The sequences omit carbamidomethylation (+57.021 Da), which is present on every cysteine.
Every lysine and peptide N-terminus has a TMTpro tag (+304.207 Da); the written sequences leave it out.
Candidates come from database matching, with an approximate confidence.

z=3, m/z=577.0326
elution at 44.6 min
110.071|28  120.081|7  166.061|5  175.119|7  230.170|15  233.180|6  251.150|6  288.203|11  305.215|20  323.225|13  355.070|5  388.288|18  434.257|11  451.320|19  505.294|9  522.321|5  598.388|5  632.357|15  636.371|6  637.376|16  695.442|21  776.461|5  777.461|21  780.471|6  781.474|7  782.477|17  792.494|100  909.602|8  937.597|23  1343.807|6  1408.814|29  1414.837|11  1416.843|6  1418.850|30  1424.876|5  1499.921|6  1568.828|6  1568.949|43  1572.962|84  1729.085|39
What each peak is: 451.32 -> y1; 598.39 -> y2; 695.44 -> y3; 792.49 -> y4; 434.26 -> b1; 505.29 -> b2; 937.60 -> b3; 909.60 -> a3; 1729.09 -> parent; 120.08 -> imm(F); 305.22 -> tag ion
Proposed peptide: EAKPPFK
Match confidence: confident, 99%
Precursor mass error: +0.2 ppm; Matched intensity: 37%; Bonds covered: 6 of 6; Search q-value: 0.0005; From protein: RCG45278, isoform CRA_a (Jcad, A6K9F8); Residues: 1185-1191; Protein's organism: Rattus norvegicus; Precursor neutral mass: 1728.076 Da; Order not shown by the fragments: none

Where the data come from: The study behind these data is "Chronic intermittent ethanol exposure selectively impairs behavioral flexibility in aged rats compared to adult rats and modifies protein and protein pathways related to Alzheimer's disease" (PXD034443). The sample comes from Rattus norvegicus. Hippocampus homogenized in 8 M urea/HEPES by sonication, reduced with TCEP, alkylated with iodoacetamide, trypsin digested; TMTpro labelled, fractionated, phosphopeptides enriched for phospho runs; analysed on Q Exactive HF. Experimental condition: material: hippocampus; time: young adult (8 weeks old at start); tmt mix: ethanol gavage and water gavage rats; fraction: 13. The sample was digested using trypsin. Mass spectrometer: Q Exactive HF.